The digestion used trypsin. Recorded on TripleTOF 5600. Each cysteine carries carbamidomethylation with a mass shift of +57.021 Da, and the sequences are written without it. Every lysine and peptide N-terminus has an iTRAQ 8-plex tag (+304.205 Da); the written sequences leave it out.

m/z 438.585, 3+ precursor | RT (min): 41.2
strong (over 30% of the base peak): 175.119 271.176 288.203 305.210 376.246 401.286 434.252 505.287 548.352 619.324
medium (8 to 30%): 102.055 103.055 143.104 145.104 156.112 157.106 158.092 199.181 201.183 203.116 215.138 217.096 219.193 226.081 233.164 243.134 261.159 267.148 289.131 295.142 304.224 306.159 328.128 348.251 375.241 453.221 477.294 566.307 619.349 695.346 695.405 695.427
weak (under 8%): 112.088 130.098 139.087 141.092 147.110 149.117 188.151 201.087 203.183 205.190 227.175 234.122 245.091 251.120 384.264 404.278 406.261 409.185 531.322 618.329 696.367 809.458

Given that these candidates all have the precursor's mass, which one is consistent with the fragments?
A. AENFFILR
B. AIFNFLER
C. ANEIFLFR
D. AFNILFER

A - AENFFILR. Matched b and y fragment ions: 9 for A, 2 for B, 4 for C and 2 for D.

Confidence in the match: firm
Annotated peaks: 102.055 is Imm-E, 112.088 is Imm-R-17, 157.106 is y1-18, 158.092 is y1-17, 175.119 is y1, 199.181 is internal IL-28, 227.175 is internal IL, 233.164 is internal FI-28, 261.159 is internal FI, 267.148 is internal FF-28, 271.176 is y2-17, 288.203 is y2, 295.142 is internal FF, 305.210 is cleaved tag, 348.251 is a1, 376.246 is b1, 384.264 is y3-17, 401.286 is y3, 409.185 is internal NFF, 477.294 is a2, 505.287 is b2, 531.322 is y4-17, 548.352 is y4, 619.324 is b3, 695.427 is y5, 809.458 is y6